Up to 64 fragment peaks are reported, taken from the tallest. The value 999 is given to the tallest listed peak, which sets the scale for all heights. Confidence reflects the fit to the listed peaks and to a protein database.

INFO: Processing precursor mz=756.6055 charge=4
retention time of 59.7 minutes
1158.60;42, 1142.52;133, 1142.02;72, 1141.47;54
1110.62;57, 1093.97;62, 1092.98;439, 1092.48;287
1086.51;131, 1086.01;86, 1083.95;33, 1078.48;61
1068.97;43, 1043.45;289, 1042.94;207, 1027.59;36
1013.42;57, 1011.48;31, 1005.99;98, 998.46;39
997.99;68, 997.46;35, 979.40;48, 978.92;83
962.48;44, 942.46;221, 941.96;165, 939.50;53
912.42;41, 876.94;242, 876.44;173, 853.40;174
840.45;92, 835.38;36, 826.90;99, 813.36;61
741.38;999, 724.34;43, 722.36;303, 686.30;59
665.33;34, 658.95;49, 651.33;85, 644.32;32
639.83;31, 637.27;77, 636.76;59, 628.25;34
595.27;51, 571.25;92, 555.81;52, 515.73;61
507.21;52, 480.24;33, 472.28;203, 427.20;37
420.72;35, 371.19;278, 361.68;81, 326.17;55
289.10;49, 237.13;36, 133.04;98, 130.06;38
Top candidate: VHTQGQAMC[+57.0215]QMVFDHWQVVPGDPLDK (prob. 0.99)
Formula: C132H199N37O39S3
Precursor error: +1.4 ppm
Matched intensity: 85%
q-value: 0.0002
Precursor neutral mass: 3022.393 Da
Order taken from the database: V1-H2, T3-Q6, F13-W16, G21-D22, P23-K26
Fragment annotation: 133.04 imm C(cam); 237.13 b2; 289.10 int. C[+57.0215]Q; 326.17 b6(2+); 361.68 b7(2+); 371.19 y7(2+); 420.72 y8(2+); 427.20 b8(2+); 472.28 y4; 480.24 int. PGDPL; 507.21 b9(2+); 571.25 b10(2+); 595.27 int. PGDPLD; 628.25 b11-NH3(2+); 636.76 b11(2+); 637.27 b11(2+) iso1; 644.32 y6; 651.33 b6; 686.30 b12(2+); 722.36 b7; 724.34 y18(3+); 741.38 y7; 826.90 y14(2+); 835.38 b8-H2O; 840.45 y8; 853.40 b8; 876.44 y15(2+); 876.94 y15(2+) iso1; 939.50 y9; 941.96 y16(2+); 942.46 y16(2+) iso1; 978.92 b16(2+); 1005.99 y17(2+); 1013.42 b9; 1042.94 b17(2+); 1043.45 b17(2+) iso1; 1086.01 y18(2+); 1086.51 y18(2+) iso1; 1092.48 b18(2+); 1092.98 b18(2+) iso1; 1142.02 b19(2+); 1142.52 y19-H2O(2+)

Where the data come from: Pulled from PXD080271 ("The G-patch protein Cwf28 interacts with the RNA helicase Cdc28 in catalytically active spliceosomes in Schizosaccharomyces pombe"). The sample was prepared from Schizosaccharomyces pombe. Digest: trypsin. Spectra from LTQ Orbitrap Elite, fragmentation method HCD.